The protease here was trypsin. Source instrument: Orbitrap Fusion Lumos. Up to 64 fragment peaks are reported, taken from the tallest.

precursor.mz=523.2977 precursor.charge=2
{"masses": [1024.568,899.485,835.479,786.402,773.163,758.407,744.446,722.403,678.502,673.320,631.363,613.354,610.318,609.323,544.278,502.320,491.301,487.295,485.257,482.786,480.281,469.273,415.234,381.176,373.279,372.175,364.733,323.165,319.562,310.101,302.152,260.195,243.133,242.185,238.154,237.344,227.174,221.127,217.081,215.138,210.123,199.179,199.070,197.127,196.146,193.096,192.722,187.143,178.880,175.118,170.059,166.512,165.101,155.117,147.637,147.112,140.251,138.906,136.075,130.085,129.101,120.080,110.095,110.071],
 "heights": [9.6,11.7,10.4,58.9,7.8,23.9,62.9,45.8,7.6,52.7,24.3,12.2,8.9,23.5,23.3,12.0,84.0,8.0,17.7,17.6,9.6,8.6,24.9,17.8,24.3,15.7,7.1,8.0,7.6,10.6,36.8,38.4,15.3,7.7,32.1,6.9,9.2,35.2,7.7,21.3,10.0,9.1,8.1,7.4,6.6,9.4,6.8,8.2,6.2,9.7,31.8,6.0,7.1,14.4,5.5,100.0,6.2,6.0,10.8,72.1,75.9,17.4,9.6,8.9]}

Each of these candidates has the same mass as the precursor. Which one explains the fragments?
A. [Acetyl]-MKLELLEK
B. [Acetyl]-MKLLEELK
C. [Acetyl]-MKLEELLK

Selected: C, [Acetyl]-MKLEELLK. The counts of b and y ions that match are 8 for A, 8 for B and 12 for C.

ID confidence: 99%
Peaks accounted for: 129.101 (y1-H2O+) | 130.085 (y1-NH3+) | 147.112 (y1+) | 199.179 (int. LL-CO) | 215.138 (int. LE-CO) | 227.174 (int. LL) | 242.185 (y2-H2O+) | 243.133 (int. LE) | 260.195 (y2+) | 302.152 (b2+) | 372.175 (int. LEE) | 373.279 (y3+) | 415.234 (b3+) | 485.257 (int. LEEL) | 502.320 (y4+) | 544.278 (b4+) | 613.354 (y5-H2O+) | 631.363 (y5+) | 673.320 (b5+) | 744.446 (y6+) | 758.407 (a6+) | 786.402 (b6+) | 899.485 (b7+)